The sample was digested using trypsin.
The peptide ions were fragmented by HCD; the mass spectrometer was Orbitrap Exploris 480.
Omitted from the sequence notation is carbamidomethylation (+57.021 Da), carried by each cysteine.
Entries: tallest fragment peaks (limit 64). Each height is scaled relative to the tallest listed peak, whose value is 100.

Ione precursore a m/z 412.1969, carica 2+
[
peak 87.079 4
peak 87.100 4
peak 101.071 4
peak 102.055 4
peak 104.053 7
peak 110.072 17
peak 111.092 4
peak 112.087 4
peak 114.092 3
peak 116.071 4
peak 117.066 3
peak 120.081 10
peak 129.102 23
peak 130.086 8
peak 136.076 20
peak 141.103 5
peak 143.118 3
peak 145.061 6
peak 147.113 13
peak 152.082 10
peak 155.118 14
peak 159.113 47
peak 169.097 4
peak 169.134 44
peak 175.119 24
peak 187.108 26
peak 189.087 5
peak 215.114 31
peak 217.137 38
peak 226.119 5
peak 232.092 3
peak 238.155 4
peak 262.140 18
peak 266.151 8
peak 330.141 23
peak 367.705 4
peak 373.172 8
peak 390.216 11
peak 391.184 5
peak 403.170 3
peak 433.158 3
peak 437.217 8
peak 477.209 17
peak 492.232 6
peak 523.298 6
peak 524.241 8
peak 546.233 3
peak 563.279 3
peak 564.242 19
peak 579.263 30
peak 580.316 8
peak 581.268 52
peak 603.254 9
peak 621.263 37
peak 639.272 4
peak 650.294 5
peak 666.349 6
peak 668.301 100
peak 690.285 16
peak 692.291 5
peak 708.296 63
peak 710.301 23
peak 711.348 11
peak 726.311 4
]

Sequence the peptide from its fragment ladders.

The precursor ion (m/z 412.1969, charge 2+) has a neutral mass of 822.379 Da.

y series read C-terminus first; origin at water plus a proton (19.018):
y1 147.113: +128.095 = K
y2 262.140: +115.027 = D
y3 391.184: +129.044 = E
y4 492.232: +101.048 = T
y5 579.263: +87.031 = S
y6 710.301: +131.038 = M
From: last y ion; to: whole peptide (MH+); difference: 113.09 = L/I

Answer: the peptide is IMSTEDK, with calculated mass 822.379 Da. The ladders do not distinguish L from I.

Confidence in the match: confident
Peak assignments: 217.137 a2+, 579.263 y5+, 129.102 y1-H2O+, 710.301 y6+, 262.140 y2+, 147.113 y1+, 130.086 y1-NH3+, 373.172 y3-H2O+, 104.053 imm. M, 492.232 y4+, 391.184 y3+, 692.291 y6-H2O+, 102.055 imm. E